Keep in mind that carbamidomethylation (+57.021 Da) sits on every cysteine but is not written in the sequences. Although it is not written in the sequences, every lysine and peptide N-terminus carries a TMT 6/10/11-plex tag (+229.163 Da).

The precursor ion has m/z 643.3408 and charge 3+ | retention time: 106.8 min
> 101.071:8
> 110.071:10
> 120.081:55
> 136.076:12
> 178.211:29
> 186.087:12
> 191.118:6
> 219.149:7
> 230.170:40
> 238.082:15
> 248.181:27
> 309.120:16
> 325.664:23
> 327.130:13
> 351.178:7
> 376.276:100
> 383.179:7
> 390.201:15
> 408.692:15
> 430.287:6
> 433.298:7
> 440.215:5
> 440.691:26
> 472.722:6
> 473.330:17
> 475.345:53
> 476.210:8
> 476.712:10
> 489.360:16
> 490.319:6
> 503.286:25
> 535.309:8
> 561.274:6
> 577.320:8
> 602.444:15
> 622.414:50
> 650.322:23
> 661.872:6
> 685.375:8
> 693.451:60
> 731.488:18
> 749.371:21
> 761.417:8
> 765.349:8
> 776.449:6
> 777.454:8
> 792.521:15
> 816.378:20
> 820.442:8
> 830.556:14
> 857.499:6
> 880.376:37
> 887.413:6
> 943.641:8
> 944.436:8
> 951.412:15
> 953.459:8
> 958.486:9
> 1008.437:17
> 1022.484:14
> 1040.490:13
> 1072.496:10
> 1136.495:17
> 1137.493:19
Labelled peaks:
y1	376.276
y2	475.345
y3	622.414
y4	693.451
y5	792.521
b1	390.201
b2	503.286
b3	650.322
b4	765.349
b5	880.376
b6	951.412
b7	1008.437
b8	1136.495
b5-CH4SO	816.378
b6-CH4SO	887.413
b7-CH4SO	944.436
b8-CH4SO	1072.496
internal GQ	186.087
immonium Q	101.071
immonium F	120.081
cleaved tag	230.170
b8 13C	1137.493
Assignment: CLM(ox)DDAGQVAFVK (prob. 99%)
Matched intensity: 56%
Protein: Serotransferrin (TF, A0ABI7XZV6)
Protein positions: 218-230
Observed mass: 1927.001 Da
Order not fixed by the main ion series: none

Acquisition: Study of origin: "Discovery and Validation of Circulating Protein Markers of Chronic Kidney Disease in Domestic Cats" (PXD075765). Biological source: Felis catus. Digestion protease: trypsin. Spectrometer: Orbitrap Fusion Lumos.